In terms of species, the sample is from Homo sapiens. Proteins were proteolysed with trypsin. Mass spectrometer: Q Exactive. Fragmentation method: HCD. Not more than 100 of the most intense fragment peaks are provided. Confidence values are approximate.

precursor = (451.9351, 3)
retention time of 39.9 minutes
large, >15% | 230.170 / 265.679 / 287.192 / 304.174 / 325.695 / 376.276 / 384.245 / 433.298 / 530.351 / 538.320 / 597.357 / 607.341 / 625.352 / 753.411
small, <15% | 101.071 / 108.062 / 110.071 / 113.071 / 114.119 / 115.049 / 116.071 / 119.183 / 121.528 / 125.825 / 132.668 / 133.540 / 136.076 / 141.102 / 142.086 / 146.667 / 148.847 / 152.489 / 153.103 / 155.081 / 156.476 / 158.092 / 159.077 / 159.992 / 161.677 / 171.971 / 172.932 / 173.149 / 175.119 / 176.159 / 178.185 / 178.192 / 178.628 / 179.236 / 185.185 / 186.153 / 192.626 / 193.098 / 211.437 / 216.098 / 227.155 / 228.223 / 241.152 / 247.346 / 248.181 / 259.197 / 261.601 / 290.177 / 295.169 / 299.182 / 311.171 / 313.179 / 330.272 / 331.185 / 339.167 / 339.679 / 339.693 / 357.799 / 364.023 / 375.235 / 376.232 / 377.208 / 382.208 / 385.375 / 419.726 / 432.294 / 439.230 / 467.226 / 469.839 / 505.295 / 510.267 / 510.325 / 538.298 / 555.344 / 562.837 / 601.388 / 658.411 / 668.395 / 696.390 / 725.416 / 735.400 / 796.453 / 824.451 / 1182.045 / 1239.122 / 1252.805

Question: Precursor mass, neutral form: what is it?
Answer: 1352.783 Da, obtained as 3 × (m/z − 1.00728).

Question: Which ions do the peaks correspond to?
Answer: 376.276 is y1 +K[+229.1629] | 433.298 is y2 +G | 530.351 is y3 +P | 265.679 is y3^2 | 601.388 is y4 +A | 658.411 is y5 +G | 287.192 is b1 +[+229.1629]-G | 384.245 is b2 +P | 538.320 is b4 +PG | 625.352 is b5 +S | 696.390 is b6 +A | 753.411 is b7 +G | 824.451 is b8 +A | 607.341 is b5-18 | 735.400 is b7-18 | 259.197 is a1 | 510.325 is a4 | 597.357 is a5 | 668.395 is a6 | 725.416 is a7 | 796.453 is a8 | 155.081 is internal PG | 159.077 is internal SA | 216.098 is internal GSA | 339.167 is internal PPGS | 467.226 is internal PPGSAG | 230.170 is tag ion

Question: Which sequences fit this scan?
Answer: [+229.1629]-GPPGSAGAPGK[+229.1629] [0.99]

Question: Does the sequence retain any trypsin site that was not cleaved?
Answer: There are none.

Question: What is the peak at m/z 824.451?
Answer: m/z 824.451, ion b8, the first 8 residues (GPPGSAGA), charge 1+.